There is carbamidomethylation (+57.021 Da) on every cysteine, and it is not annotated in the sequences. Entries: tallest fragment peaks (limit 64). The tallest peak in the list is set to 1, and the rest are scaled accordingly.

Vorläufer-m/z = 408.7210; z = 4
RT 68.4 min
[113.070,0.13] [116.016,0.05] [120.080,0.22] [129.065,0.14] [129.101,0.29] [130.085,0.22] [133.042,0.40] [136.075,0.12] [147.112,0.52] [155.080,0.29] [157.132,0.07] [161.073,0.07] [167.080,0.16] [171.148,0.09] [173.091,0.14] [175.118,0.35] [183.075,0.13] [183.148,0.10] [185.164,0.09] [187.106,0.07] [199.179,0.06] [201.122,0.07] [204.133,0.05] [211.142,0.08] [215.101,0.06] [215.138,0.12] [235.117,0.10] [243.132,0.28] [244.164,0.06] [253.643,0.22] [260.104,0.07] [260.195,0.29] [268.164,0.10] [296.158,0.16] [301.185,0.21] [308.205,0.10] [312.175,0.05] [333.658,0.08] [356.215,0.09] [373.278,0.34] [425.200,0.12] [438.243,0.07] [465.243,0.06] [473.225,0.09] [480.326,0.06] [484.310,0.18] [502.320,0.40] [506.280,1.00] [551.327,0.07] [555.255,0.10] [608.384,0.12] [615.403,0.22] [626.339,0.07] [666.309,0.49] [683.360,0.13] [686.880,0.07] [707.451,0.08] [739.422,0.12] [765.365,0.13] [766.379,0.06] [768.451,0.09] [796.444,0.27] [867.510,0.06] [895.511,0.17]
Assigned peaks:
ion	m/z
y1+	175.118
y2+	312.175
y4+	506.280
y4++	253.643
y5+	666.309
y5++	333.658
y11++	686.880
b2+	129.065
b3+	260.104
GMQR internal	473.225
RPLL internal	480.326
Imm-C(cam)	133.042
Possible identities:
1) AGMQRPLLVCPPHR - high
Modified residues: only the fixed ones
Chemical formula: C70H118N24O17S2
Monoisotopic mass: 1630.8548 Da
Precursor mass error: +0.0 ppm
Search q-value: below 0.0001
Neutral mass: 1630.855 Da

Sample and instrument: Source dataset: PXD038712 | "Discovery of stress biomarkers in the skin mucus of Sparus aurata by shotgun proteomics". Taxon: Sparus aurata. The sample: material: skin mucus; treatment: hypoxia. Proteolytic enzyme: trypsin. Acquisition was done on Q Exactive.